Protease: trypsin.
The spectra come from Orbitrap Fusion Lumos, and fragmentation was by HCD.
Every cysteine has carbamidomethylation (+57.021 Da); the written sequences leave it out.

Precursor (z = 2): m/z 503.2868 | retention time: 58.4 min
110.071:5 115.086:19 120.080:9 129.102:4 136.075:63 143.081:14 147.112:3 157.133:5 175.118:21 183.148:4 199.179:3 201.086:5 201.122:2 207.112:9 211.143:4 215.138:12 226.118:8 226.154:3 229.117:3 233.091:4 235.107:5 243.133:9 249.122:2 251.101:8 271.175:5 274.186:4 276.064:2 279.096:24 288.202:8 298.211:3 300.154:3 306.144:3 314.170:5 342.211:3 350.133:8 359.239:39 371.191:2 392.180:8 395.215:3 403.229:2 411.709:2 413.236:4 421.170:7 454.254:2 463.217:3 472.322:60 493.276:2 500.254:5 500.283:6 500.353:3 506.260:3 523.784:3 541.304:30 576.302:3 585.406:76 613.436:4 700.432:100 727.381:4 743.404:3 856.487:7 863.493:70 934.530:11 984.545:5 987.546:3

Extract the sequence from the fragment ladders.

Precursor m/z 503.2868 at 2+ works out to 1004.559 Da neutral mass.

y ions: C-terminus first, starting mass water plus a proton (19.018):
y1 175.118: +156.100 = R
y2 288.202: +113.084 = L/I
y3 359.239: +71.037 = A
y4 472.322: +113.083 = L/I
y5 585.406: +113.084 = L/I
y6 700.432: +115.026 = D
y7 863.493: +163.061 = Y
y8 934.530: +71.037 = A
Step from the last y ion to MH+: 71.04 = A

Start at 1.007 (a proton) and follow the b series from the N-terminus:
b2 143.081: +142.074 = perhaps A + A
b3 306.144: +163.063 = Y
b4 421.170: +115.026 = D

Matched peptide: AAYDLLALR. Calculated mass: 1004.565 Da. These steps cannot tell L from I.

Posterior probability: 0.99
Fragment matches: 115.086 a2 | 136.075 imm(Y) | 143.081 b2 | 175.118 y1 | 201.122 int DL-CO | 207.112 int AY-CO | 229.117 int DL | 235.107 int AY | 251.101 int YD-CO | 271.175 y2-NH3 | 279.096 int YD | 288.202 y2 | 298.211 int LLA | 306.144 b3 | 342.211 y3-NH3 | 350.133 int AYD | 359.239 y3 | 392.180 int YDL | 413.236 int DLLA | 421.170 b4 | 463.217 int AYDL | 472.322 y4 | 585.406 y5 | 700.432 y6 | 863.493 y7 | 934.530 y8